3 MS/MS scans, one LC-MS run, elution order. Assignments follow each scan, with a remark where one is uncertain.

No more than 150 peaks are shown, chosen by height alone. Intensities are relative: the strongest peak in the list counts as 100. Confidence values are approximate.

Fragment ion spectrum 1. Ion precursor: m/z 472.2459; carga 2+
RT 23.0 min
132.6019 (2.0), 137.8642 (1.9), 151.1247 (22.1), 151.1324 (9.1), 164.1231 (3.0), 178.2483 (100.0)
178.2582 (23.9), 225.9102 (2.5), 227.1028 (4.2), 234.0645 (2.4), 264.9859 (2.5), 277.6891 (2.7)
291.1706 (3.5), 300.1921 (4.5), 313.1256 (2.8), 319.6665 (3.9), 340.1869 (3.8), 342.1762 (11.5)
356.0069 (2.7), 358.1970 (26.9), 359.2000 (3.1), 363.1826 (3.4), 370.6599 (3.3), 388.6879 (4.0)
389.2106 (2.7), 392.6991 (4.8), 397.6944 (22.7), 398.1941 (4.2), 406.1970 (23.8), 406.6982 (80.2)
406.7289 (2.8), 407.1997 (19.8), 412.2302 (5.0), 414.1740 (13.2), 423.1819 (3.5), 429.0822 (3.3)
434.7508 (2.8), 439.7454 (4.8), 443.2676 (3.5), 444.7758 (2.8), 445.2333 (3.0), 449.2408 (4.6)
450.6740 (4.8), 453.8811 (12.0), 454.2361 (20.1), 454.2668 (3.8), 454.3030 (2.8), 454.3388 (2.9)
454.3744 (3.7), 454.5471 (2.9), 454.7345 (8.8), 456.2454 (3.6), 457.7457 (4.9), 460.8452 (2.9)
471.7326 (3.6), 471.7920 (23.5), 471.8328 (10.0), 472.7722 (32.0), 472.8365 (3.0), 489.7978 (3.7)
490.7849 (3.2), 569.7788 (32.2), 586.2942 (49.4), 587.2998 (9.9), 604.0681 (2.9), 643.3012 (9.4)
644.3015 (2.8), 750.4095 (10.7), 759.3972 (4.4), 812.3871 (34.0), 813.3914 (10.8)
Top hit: SPARSSPEL - 85%; or SRNDIPEI - 10%
The evidence is split between these peptides.
Modifications: none; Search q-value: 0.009; Stretches of unproven order: S1-P2, A3-R4
Fragment annotation (first sequence): 340.1869 = y3-H2O | 342.1762 = b7^2 | 358.1970 = y3 | 359.2000 = y3 13C | 397.6944 = b8-H2O^2 | 398.1941 = b8-H2O^2 13C | 406.6982 = b8^2 | 407.1997 = b8^2 13C | 412.2302 = b4 | 445.2333 = y4 | 586.2942 = b6 | 587.2998 = b6 13C | 759.3972 = y7 | 812.3871 = b8 | 813.3914 = b8 13C

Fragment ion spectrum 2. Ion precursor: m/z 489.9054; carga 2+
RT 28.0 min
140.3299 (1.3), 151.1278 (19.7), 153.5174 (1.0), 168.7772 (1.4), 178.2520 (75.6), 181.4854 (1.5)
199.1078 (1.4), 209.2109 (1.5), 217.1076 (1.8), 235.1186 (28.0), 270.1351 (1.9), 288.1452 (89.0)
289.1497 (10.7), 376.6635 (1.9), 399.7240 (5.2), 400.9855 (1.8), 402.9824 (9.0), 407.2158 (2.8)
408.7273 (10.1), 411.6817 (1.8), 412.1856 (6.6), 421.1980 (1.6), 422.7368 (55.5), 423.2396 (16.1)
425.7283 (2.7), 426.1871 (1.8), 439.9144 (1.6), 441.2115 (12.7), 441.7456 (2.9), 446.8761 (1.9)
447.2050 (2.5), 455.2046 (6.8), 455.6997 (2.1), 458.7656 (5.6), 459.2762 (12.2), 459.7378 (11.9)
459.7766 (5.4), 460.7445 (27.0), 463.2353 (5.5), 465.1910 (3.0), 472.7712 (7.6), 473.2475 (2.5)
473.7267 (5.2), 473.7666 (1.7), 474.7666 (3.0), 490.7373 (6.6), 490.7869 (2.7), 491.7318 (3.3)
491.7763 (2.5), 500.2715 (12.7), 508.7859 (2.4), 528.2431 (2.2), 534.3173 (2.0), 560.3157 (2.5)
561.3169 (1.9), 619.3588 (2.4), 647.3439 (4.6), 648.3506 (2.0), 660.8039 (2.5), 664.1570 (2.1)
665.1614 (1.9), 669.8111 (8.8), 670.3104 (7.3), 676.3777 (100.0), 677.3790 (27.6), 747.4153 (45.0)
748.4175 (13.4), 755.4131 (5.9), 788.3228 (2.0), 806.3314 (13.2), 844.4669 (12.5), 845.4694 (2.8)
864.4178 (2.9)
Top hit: none found

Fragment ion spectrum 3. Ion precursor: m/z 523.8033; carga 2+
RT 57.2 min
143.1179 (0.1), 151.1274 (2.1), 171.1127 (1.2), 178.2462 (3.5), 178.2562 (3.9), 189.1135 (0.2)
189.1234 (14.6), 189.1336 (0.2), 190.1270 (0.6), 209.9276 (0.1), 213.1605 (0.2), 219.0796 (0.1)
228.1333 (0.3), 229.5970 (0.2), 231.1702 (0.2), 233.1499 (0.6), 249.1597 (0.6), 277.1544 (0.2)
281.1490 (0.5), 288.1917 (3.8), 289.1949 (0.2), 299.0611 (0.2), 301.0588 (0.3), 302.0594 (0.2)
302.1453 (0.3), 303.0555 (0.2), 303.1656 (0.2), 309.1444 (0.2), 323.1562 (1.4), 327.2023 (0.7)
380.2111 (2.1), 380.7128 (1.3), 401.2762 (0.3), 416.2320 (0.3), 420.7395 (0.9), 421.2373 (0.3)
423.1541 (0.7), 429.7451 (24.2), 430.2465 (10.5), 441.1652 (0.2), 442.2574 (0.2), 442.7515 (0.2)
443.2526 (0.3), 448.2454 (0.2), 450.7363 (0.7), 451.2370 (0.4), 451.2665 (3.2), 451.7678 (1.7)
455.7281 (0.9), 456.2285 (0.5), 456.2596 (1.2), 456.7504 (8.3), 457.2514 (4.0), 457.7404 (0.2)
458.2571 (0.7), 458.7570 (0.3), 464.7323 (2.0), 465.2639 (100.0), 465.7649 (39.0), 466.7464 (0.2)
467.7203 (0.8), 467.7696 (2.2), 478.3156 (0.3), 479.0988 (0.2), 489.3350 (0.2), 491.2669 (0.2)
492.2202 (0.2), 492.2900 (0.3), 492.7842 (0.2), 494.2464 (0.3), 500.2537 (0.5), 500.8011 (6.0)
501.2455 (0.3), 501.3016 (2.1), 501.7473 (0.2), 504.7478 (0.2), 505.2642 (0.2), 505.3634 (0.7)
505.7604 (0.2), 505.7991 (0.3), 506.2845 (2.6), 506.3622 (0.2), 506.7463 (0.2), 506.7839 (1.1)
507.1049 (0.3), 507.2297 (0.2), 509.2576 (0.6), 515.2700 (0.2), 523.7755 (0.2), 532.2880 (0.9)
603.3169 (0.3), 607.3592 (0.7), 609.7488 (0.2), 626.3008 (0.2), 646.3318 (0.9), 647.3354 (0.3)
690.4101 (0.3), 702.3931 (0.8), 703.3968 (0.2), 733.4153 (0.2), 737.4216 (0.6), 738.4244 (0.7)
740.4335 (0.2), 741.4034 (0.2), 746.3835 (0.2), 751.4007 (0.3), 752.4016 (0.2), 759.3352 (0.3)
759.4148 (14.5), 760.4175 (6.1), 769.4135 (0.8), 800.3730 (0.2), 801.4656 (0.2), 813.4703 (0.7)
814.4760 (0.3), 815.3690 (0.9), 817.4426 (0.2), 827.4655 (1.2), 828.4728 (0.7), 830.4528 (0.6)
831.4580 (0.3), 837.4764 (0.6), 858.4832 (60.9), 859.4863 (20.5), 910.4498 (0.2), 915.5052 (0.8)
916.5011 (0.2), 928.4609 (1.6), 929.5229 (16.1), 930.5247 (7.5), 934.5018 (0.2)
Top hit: unassigned

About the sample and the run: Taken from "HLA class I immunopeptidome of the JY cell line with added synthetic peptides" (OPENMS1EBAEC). The sample is from Homo sapiens. HLA class I peptides from JY cells, spiked with synthetic peptides; DDA LC-MS/MS with precursor range 400-650 m/z. Digestion: none; peptides measured without protease treatment. The technique used to fragment the peptides was CID.